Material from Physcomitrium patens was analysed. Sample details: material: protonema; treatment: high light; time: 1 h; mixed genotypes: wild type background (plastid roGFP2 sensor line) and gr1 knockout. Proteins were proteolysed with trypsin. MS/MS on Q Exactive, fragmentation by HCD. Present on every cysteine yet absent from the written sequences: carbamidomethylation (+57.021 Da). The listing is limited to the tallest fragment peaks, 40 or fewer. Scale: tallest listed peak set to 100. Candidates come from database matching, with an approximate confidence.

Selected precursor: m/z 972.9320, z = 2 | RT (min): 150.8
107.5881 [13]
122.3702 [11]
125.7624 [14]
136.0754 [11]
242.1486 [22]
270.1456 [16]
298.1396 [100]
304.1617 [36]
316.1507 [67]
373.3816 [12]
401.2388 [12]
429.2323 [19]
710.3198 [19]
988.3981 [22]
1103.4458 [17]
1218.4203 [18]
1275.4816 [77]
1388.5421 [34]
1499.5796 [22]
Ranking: {"DSLIQLGDDYDQYDER": "high, 99%"}
Monoisotopic mass: 1943.8385 Da
Protein: Uncharacterized protein (LOC112293626, A0A2K1J972)
Residues whose order the peaks leave open: D1-L3, G7-D8, Y10-D11, Q12-D14, E15-R16
Identified fragments: 298.1396 b3-18; 1275.4816 y10; 316.1507 b3; 304.1617 y2; 1388.5421 y11; 1499.5796 y12-17; 242.1486 internal-IQ; 988.3981 y7; 429.2323 b4; 710.3198 y5; 1103.4458 y8; 401.2388 a4; 136.0754 imm Y